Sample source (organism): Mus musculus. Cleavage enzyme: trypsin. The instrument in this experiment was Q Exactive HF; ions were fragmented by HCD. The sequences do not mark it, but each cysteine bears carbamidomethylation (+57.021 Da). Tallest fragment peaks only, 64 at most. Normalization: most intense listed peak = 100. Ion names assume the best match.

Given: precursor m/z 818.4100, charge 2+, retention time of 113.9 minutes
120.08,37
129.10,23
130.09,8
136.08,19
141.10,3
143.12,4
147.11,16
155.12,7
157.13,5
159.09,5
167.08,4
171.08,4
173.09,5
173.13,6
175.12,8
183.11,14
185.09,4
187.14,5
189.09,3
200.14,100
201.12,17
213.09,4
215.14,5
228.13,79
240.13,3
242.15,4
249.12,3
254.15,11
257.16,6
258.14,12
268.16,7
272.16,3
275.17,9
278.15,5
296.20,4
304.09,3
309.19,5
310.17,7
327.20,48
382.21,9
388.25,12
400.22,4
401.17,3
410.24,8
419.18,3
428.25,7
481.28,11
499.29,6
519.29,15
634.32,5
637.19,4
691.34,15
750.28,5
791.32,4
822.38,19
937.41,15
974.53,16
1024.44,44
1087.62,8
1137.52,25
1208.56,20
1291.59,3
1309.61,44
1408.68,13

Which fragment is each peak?
y1 +K	147.11
y2 +Q	275.17
y3 +L	388.25
y4 +M	519.29
y5 +D	634.32
y6 +G	691.34
y7 +M	822.38
y8 +D	937.41
y9 +S	1024.44
y10 +L	1137.52
y11 +A	1208.56
y12 +T	1309.61
y13 +V	1408.68
b2 +NL	228.13
b3 +V	327.20
b4 +T	428.25
b5 +A	499.29
y1-H2O	129.10
y1-NH3	130.09
y2-H2O	257.16
y2-NH3	258.14
y12-H2O	1291.59
b3-H2O	309.19
b3-NH3	310.17
b4-H2O	410.24
b5-H2O	481.28
a2	200.14
int TA	173.09
int VT-CO	173.13
int VT-H2O	183.11
int VT	201.12
int LQ	242.15
int VTA-H2O	254.15
int VTA	272.16
int DMG	304.09

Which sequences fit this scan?
NLVTALSDMGDMLQK
Probability correct: 90%

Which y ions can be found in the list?
y1, y2, y3, y4, y5, y6, y7, y8, y9, y10, y11, y12 and y13.